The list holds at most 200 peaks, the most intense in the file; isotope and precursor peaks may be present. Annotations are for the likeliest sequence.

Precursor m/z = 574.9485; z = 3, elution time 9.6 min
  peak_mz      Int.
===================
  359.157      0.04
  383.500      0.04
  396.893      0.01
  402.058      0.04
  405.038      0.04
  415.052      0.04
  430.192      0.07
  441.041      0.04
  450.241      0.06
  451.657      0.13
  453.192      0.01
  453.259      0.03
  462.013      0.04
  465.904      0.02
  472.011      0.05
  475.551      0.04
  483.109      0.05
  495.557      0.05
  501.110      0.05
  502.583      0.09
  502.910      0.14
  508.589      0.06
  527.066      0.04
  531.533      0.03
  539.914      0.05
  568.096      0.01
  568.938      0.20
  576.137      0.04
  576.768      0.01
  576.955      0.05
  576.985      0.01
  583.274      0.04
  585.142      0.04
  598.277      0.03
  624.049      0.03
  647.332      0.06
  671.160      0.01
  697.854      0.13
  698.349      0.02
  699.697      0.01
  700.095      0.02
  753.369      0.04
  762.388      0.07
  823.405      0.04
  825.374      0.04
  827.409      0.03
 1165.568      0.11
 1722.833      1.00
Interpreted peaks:
mz,ion
1165.568,y10
583.274,y10^2
647.332,y11^2 +K
697.854,y12^2 +T
430.192,b4
450.241,b8^2
753.369,y13-NH3^2
598.277,b6-NH3
568.938,p-H2O^3
1722.833,p
359.157,EQT internal
Leading candidate: AEQTKGQRPFTSC(cam)GR
Posterior probability: 0.90
Theoretical neutral mass: 1721.8268 Da; Share of listed intensity explained: 54%; Cleavages seen: 4 of 14; Protein: TonB-dependent outer membrane receptor (CCNA_01155, A0A0H3C8S1); Location: 229-243; Protein's organism: Caulobacter vibrioides; Residues whose order the peaks leave open: A1-Q3, G6-R8, P9-R15

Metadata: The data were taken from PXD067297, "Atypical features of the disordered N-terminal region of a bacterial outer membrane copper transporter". Origin (species): Caulobacter vibrioides NA1000. Sample details: strain: NA1000; medium: PYE. Proteins were subjected to digestion with trypsin. Analysis was carried out on timsTOF Pro.